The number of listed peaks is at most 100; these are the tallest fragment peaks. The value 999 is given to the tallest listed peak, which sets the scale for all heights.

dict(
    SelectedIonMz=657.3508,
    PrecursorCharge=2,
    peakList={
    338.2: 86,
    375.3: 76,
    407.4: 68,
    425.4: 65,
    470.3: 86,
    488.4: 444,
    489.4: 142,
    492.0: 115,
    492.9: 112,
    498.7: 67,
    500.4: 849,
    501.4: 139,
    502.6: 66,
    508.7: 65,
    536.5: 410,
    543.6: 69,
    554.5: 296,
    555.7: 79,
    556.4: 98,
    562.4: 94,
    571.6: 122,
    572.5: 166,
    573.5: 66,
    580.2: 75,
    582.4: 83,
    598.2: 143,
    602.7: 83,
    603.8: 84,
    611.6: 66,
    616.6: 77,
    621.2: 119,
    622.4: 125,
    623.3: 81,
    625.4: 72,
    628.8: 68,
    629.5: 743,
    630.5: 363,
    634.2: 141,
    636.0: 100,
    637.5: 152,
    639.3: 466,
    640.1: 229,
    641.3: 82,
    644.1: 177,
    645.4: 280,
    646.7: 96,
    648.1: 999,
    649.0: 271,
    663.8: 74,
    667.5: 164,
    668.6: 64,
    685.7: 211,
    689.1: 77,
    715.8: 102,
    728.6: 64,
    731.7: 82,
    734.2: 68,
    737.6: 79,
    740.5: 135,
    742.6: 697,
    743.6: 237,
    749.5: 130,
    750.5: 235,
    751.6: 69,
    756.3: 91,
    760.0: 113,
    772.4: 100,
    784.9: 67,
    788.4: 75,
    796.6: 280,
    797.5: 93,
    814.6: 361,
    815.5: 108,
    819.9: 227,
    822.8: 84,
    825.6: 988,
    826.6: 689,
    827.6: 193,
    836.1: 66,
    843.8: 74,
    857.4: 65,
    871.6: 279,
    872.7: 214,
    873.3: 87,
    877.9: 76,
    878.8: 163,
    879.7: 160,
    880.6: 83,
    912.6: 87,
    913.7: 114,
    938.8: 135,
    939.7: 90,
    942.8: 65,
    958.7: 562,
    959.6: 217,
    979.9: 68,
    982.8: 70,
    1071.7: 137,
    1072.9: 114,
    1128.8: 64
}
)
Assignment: ELLSEIEPLDR
Est. probability: 99%
PTMs: none; Molecular formula: C57H96N14O21; Precursor error: -0.3 ppm; Share of listed intensity explained: 41%; Backbone bonds with an ion: 6 of 10; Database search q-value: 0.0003; Observed mass: 1312.687 Da; Residues the ladder does not order: E1-L2, P8-R11
Peak labels: 425.4 = b4-H2O, 500.4 = y4, 501.4 = y4 isotope, 536.5 = y9++, 554.5 = b5-H2O, 555.7 = b5-H2O isotope, 572.5 = b5, 573.5 = b5 isotope, 629.5 = y5, 630.5 = y5 isotope, 648.1 = precursor-H2O++, 667.5 = b6-H2O, 668.6 = b6-H2O isotope, 742.6 = y6, 743.6 = y6 isotope, 796.6 = b7-H2O, 797.5 = b7-H2O isotope, 814.6 = b7, 815.5 = b7 isotope, 871.6 = y7, 958.7 = y8, 959.6 = y8 isotope, 1071.7 = y9

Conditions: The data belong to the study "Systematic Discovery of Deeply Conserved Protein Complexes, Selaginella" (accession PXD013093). Derived from Selaginella moellendorffii. Conditions of this sample: run type: fraction series; material: green tissue; extract: native protein extract, size exclusion chromatography; fraction: SEC fraction 04. The sample was digested using trypsin. The mass spectrometer was Orbitrap Fusion Lumos. Fragment masses are of low resolution, good to about 0.5 m/z.